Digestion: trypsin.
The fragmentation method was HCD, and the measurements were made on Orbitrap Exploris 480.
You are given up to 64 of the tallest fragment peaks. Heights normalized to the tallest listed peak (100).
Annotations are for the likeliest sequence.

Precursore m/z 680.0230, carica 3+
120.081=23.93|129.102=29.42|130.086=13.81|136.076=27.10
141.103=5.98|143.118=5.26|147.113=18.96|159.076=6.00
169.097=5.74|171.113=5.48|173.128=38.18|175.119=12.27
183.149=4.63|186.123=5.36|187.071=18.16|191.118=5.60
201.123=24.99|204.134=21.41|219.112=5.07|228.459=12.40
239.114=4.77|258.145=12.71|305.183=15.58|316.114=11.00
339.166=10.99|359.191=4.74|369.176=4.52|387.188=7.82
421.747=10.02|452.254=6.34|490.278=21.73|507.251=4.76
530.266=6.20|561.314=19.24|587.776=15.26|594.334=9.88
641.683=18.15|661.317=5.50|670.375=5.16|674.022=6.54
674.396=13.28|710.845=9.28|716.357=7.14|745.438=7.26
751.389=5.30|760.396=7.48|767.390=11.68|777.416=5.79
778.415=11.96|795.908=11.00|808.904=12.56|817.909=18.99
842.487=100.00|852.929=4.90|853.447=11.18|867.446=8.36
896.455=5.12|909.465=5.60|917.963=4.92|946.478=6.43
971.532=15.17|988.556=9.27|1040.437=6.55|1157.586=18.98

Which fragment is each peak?
imm F = 120.08; y1-18 = 129.10; y1-17 = 130.09; imm Y = 136.08; y1 = 147.11; y2-18 = 186.12; a2 = 201.12; y2 = 204.13; internal VTG = 258.15; y3 = 305.18; internal TVTG = 359.19; y9^2+ = 490.28; b8^2+ = 530.27; b9^2+ = 587.78; y16^3+ = 641.68; b10^2+ = 661.32; precursor-18^3+ = 674.02; b11^2+ = 710.85; b12^2+ = 767.39; b13-18^2+ = 808.90; b13^2+ = 817.91; b14^2+ = 867.45; b15-17^2+ = 909.47; b15^2+ = 917.96; b16^2+ = 946.48

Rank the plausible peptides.
1. DIRPEYREDFVLTVTGK	99%